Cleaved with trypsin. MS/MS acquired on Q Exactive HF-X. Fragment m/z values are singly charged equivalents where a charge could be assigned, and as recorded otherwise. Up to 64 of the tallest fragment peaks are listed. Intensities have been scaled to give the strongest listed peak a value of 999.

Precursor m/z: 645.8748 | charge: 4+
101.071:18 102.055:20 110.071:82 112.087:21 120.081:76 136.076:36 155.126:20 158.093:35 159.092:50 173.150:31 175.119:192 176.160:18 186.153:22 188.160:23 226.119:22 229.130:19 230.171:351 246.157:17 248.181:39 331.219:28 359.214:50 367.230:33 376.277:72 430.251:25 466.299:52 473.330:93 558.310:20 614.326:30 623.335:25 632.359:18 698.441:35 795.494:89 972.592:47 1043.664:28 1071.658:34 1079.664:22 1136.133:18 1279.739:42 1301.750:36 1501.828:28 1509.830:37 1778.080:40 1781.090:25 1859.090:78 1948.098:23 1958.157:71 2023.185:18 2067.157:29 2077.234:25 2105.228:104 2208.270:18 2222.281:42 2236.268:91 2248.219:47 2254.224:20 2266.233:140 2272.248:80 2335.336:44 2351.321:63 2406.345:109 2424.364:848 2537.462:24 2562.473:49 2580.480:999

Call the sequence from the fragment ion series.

With m/z 645.8748 and charge 4+, the precursor has a neutral mass of 2579.470 Da.

y series, C-terminal end first, starting from the mass of water plus a proton (19.018):
y1 175.119: +156.101 = R
y2 246.157: +71.038 = A
y(n) 623.335: +377.178 = an open gap
y(n) 1079.664: +456.329 = tentatively K(+229.16) + V, order unknown
y(n) 1279.739: +200.075 = tentatively A + E, order unknown
y(n) 1509.830: +230.091 = tentatively E + T, or M + V, order unknown
y(n) 2023.185: +513.355 = tentatively K(+229.16) + R, order unknown
y(n) 2222.281: +199.096 = tentatively A + Q, order unknown
Remainder from the last y ion to MH+: 358.20 = E with the terminal +229.16

b series, read from the N-terminus, beginning at a proton (1.007):
b1 359.214: +358.207 = E with the terminal +229.16
b2 430.251: +71.037 = A
b3 558.310: +128.059 = Q
b5 972.592: +414.282 = tentatively G + K(+229.16), order unknown
b6 1071.658: +99.066 = V
b8 1301.750: +230.092 = tentatively E + T, or M + V, order unknown
b10 1501.828: +200.078 = tentatively A + E, order unknown
b11 1859.090: +357.262 = K(+229.16)
b12 1958.157: +99.067 = V
b13 2105.228: +147.071 = F
b14 2236.268: +131.040 = M
b15 2335.336: +99.068 = V
Mass difference, last b ion to MH+ minus H2O: 227.13 = tentatively A + R, or L/I + N, or Q + V, order unknown

Partial sequence: [+229.1629]-EAQ[414.282 Da]V[230.092 Da][200.078 Da]K[+229.1629]VFMVAR.

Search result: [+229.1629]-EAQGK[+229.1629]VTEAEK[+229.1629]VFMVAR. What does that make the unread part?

414.282 Da is GK[+229.1629], whose residues add up to 414.279.
230.092 Da is TE, whose residues add up to 230.090.
200.078 Da is AE, whose residues add up to 200.080.
The whole peptide comes to 2579.471 Da, against 2579.470 measured.

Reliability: high
Annotated peaks: y1 at 175.119 | y2 at 246.157 | y5 at 623.335 | y7 at 1079.664 | y9 at 1279.739 | y11 at 1509.830 | y14 at 2023.185 | y16 at 2222.281 | b1 at 359.214 | b2 at 430.251 | b3 at 558.310 | b5 at 972.592 | b6 at 1071.658 | b8 at 1301.750 | b10 at 1501.828 | b11 at 1859.090 | b12 at 1958.157 | b13 at 2105.228 | b14 at 2236.268 | b15 at 2335.336 | y1-NH3 at 158.093 | y2-NH3 at 229.130 | a1 at 331.219 | a6 at 1043.664 | a13 at 2077.234 | a14 at 2208.270 | parent at 2580.480 | imm(Q) at 101.071 | imm(E) at 102.055 | imm(R-NH3) at 112.087 | imm(F) at 120.081 | whole tag at 230.171